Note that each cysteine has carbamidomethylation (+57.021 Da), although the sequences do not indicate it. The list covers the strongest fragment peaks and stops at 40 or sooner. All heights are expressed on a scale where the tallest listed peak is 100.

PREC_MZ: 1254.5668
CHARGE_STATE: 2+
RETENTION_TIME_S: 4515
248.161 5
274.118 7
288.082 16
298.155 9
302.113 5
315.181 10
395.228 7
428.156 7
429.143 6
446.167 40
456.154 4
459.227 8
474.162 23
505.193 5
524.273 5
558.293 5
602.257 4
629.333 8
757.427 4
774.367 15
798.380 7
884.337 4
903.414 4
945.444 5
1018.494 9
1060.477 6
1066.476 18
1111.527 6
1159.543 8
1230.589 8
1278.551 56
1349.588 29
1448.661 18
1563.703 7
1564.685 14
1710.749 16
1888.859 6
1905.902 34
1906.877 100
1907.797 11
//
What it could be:
#1 GDDWKPVFDVAPDYESYEFTK	0.99
Mods: none
Elemental formula: C117H158N24O38
Theoretical neutral mass: 2507.1169 Da
Bonds covered: 14 of 20
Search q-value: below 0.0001
Protein: Uncharacterized protein (SMACR_02671, A0A8S9A356)
Residues: 345-365
Species: Sordaria macrospora
Measured neutral mass: 2507.119 Da
Ions assigned: 248.16 -> y2; 395.23 -> y3; 524.27 -> y4; 774.37 -> y6; 903.41 -> y7; 1066.48 -> y8; 1278.55 -> y10; 1349.59 -> y11; 1448.66 -> y12; 1563.70 -> y13; 1710.75 -> y14; 1906.88 -> y16; 288.08 -> b3; 474.16 -> b4; 602.26 -> b5; 798.38 -> b7; 945.44 -> b8; 1060.48 -> b9; 1159.54 -> b10; 1230.59 -> b11; 1888.86 -> y16-18; 456.15 -> b4-18; 446.17 -> a4; 274.12 -> int(DW-28); 302.11 -> int(DW); 315.18 -> int(WK); 459.23 -> int(PVFD); 505.19 -> int(PDYE); 558.29 -> int(PVFDV); 629.33 -> int(PVFDVA)

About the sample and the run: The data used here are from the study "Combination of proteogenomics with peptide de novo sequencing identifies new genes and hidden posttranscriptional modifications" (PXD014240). Derived from Sordaria macrospora. Conditions of this sample: strain: R19027 (wild type); genotype: wild type; genome: PRJNA391581; material: mycelium; time: 7 days; medium: BMM liquid medium; method: trypsin digestion, pH 8. Protease used: trypsin.